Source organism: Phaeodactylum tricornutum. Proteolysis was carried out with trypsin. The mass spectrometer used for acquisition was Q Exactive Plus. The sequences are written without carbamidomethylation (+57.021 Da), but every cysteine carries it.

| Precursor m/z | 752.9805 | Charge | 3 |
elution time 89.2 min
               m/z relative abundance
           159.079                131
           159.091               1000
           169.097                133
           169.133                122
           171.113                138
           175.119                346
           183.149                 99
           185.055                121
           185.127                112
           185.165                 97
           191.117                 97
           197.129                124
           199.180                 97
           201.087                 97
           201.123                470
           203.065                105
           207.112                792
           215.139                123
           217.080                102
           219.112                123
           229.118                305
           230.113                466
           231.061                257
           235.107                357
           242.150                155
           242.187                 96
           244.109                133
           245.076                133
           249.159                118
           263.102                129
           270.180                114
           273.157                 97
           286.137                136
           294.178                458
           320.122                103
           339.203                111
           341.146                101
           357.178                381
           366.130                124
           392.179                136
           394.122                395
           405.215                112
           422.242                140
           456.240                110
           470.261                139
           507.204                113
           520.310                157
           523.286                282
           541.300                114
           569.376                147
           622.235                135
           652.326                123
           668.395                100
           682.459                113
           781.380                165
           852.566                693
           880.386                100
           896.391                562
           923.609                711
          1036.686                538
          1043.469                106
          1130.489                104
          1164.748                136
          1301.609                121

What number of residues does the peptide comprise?
Its length is 18 residues.

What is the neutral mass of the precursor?
2255.920 Da, calculated as (m/z − 1.00728) × 3.

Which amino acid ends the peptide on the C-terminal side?
That is lysine (K).

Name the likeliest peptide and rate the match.
N(deam)DYIDFGWDSFDEETQFK [98%]

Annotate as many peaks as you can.
159.091 [imm. W], 203.065 [a2], 231.061 [b2], 294.178 [y2], 320.122 [int. DFG], 366.130 [a3], 392.179 [int. DYI], 394.122 [b3], 405.215 [y3-NH3], 422.242 [y3], 507.204 [b4], 523.286 [y4], 622.235 [b5], 652.326 [y5], 781.380 [y6], 896.391 [y7], 1043.469 [y8], 1130.489 [y9]